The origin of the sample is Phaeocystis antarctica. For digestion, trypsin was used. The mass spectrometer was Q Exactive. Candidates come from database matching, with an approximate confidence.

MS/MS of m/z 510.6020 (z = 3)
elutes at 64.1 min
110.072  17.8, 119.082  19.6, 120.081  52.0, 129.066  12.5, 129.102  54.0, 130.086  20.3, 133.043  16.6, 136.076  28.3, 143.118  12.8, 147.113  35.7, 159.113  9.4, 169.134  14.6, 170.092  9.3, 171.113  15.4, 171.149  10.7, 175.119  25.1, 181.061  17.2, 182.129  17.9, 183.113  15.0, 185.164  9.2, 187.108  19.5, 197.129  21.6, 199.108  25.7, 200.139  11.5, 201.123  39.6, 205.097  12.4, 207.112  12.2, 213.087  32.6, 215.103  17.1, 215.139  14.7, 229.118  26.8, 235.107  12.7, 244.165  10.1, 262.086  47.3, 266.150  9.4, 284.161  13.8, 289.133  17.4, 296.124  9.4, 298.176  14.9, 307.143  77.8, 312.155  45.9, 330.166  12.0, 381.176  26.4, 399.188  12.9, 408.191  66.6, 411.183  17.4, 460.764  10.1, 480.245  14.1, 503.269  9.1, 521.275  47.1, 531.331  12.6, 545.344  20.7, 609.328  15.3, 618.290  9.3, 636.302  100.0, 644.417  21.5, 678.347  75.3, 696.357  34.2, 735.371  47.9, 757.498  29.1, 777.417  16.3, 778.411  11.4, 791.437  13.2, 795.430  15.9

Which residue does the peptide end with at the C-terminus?
Lysine, i.e. K.

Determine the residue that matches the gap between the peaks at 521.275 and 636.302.
Peak-to-peak difference 115.027; matches aspartate (D), residue mass 115.027.

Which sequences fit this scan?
{"VPTPDVSVVDLTC[Carbamidomethyl]K": "99%"}

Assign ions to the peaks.
129.102 y1-H2O | 130.086 y1-NH3 | 133.043 immonium C(cam) | 147.113 y1 | 159.113 VS-CO internal | 169.134 a2 | 171.113 PT-CO internal | 187.108 VS internal | 197.129 b2 | 199.108 PT internal | 201.123 DL-CO internal | 213.087 PD internal | 215.103 DV internal | 215.139 LT internal | 229.118 DL internal | 262.086 TC[Carbamidomethyl] internal | 289.133 y2-H2O | 298.176 b3 | 307.143 y2 | 312.155 PDV internal | 330.166 DLT internal | 399.188 PDVS internal | 408.191 y3 | 503.269 y4-H2O | 521.275 y4 | 609.328 b6 | 618.290 y5-H2O | 636.302 y5 | 678.347 b7-H2O | 696.357 b7 | 735.371 y6 | 777.417 b8-H2O | 795.430 b8